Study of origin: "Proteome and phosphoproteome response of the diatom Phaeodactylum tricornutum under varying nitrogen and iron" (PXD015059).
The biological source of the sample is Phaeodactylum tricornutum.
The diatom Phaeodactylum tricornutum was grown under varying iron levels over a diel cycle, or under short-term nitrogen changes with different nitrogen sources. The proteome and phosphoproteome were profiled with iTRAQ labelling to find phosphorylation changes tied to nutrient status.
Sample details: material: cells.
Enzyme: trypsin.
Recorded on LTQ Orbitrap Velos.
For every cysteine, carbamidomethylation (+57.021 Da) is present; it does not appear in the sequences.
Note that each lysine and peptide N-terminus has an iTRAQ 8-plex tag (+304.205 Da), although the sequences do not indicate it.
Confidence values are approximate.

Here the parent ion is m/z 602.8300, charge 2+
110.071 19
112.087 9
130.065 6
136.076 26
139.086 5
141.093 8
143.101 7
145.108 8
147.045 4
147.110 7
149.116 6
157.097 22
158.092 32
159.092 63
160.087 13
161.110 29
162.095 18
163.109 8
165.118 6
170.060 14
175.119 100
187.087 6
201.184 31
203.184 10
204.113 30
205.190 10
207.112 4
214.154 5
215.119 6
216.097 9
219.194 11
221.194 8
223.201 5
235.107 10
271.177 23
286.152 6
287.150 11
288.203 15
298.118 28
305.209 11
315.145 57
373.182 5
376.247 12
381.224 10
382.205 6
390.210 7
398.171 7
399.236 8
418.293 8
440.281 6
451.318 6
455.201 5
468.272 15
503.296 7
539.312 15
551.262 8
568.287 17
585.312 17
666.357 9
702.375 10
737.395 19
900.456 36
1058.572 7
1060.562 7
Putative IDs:
#1 YAYLSQR - secure, 99%
Molecular formula: C48[13C]7H85N14[15N]O15
Precursor error: -8.3 ppm
Matched intensity: 28%
Protein: PPM-type phosphatase domain-containing protein (PTTT1_LOCUS14062, A0A8J9TI54)
Precursor neutral mass: 1203.645 Da
Stretches of unproven order: S5-Q6
Matched peaks:
175.119 → y1
158.092 → y1-NH3
136.076 → Y immonium
737.395 → y6
468.272 → b1
539.312 → b2
702.375 → b3
112.087 → R-NH3 immonium
666.357 → y5
390.210 → y3
503.296 → y4
286.152 → y2-NH3
440.281 → a1
373.182 → y3-NH3